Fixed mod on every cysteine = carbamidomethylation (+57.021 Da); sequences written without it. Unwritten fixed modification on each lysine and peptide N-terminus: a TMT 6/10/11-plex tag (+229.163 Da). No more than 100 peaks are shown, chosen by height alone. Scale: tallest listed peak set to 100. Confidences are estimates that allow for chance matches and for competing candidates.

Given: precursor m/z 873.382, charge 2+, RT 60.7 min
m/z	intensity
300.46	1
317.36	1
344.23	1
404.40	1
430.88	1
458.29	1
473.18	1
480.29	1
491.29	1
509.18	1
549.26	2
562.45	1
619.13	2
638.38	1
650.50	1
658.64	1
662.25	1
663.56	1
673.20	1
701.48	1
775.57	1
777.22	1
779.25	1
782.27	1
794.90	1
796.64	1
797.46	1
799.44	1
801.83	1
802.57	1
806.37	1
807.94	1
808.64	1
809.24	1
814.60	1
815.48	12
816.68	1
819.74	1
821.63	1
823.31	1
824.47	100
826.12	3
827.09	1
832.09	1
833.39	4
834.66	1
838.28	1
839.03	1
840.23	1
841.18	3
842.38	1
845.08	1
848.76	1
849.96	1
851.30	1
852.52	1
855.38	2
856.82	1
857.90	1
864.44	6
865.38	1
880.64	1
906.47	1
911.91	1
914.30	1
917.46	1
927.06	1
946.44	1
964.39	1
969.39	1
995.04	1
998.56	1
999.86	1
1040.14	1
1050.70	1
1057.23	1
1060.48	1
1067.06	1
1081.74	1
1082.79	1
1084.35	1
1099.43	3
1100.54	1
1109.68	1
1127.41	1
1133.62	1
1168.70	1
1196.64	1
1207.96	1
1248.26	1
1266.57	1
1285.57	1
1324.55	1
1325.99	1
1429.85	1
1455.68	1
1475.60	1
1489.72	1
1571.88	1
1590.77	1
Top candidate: SYS[+79.9663]TESYGASQTR
Confidence: possible, 40%
Alternatives: S[+79.9663]YSTESYGASQTR, unlikely, 35%; SYSTES[+79.9663]YGASQTR, unlikely, 5%
The fragments leave the site open.
Measured neutral mass: 1744.749 Da
Peaks accounted for for the first candidate: 549.26 (b3-H3PO4) | 824.47 (prec-H3PO4(2+)) | 864.44 (prec-H2O(2+))

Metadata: Biological source: Mus musculus. Sample details: material: striatum; treatment: L-DOPA; extract: phosphopeptide enrichment (Fe-NTA). Protease: trypsin. MS/MS on Orbitrap Fusion, fragmentation by CID. Expect fragment mass errors of up to 0.5 m/z.